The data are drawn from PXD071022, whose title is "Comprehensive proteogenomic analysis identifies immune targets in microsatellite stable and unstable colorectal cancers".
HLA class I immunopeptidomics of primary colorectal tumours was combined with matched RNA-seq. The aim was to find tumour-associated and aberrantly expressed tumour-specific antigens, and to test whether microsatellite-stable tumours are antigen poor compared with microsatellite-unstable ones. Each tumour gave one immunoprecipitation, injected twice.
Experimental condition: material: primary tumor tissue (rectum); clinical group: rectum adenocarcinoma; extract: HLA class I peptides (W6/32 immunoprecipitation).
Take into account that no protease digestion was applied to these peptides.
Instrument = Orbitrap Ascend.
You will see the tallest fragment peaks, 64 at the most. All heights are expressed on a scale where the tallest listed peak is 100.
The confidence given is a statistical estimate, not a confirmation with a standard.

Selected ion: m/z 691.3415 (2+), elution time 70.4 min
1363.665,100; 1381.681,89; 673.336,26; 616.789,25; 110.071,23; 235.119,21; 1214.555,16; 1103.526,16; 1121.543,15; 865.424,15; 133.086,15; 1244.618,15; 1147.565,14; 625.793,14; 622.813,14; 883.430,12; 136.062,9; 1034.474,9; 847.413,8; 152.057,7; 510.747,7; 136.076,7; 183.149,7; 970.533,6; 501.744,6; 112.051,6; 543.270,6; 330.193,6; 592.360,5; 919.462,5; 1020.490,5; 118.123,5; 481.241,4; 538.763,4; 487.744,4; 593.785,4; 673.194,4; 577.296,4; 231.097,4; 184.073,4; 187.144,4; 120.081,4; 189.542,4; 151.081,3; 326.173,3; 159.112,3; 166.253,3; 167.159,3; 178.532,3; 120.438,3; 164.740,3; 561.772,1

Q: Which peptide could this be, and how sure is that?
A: HPIDGYLSHTEL
Certainty: 0.99

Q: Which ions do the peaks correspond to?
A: 110.071 (imm H) | 136.076 (imm Y) | 235.119 (b2) | 326.173 (internal PID) | 330.193 (b3-H2O) | 481.241 (y4-H2O) | 501.744 (b9-H2O(2+)) | 510.747 (b9(2+)) | 616.789 (b11-H2O(2+)) | 622.813 (y11(2+)) | 625.793 (b11(2+)) | 865.424 (b8-H2O) | 883.430 (b8) | 919.462 (y8) | 1020.490 (b9) | 1034.474 (y9) | 1103.526 (b10-H2O) | 1121.543 (b10) | 1147.565 (y10) | 1244.618 (y11) | 1381.681 (precursor)